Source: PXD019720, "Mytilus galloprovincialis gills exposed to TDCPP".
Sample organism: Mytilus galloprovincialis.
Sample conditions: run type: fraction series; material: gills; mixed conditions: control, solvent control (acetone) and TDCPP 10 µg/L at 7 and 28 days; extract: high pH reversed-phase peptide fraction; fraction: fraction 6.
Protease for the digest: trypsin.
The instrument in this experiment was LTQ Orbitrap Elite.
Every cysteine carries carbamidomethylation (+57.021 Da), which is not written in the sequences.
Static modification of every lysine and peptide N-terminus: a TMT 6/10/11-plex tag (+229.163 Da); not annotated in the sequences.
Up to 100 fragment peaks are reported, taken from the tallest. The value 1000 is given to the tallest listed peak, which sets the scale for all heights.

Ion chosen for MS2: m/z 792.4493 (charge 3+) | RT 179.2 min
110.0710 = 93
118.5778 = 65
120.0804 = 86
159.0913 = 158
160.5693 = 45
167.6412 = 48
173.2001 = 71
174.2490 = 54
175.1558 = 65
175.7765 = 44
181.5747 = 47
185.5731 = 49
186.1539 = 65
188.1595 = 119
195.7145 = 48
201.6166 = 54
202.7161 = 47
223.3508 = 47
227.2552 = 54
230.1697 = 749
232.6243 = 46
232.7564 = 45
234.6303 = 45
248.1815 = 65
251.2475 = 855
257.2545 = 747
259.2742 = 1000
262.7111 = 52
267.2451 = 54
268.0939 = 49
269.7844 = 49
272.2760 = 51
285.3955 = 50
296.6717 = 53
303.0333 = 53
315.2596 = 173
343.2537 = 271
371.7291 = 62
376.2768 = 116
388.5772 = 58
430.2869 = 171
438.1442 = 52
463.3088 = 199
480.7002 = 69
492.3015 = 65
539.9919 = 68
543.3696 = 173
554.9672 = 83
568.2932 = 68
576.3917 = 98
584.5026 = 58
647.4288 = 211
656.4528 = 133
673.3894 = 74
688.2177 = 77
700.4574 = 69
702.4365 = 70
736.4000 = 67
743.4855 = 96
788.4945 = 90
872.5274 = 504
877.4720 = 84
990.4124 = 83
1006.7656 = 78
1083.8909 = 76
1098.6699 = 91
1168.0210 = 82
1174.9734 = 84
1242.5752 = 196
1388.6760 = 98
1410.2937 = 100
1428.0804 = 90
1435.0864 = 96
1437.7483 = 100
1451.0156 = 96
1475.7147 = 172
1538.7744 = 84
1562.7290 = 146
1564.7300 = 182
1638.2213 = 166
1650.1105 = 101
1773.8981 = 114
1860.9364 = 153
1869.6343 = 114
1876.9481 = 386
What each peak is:
376.2768  y1
463.3088  y2
576.3917  y3
647.4288  y4
343.2537  b1
430.2869  b2
543.3696  b3
656.4528  b4
743.4855  b5
872.5274  b6
315.2596  a1
159.0913  W immonium
230.1697  intact tag
ID: LSLLSEWQGVRDDALSK, secure
Modifications: only the fixed ones
Mass error: -0.1 ppm
Matched intensity: 27%
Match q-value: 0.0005
From protein: Uncharacterized protein (MGAL_10B028229, A0A8B6HCM0)
Residues: 55-71
Order not shown by the fragments: W7-D13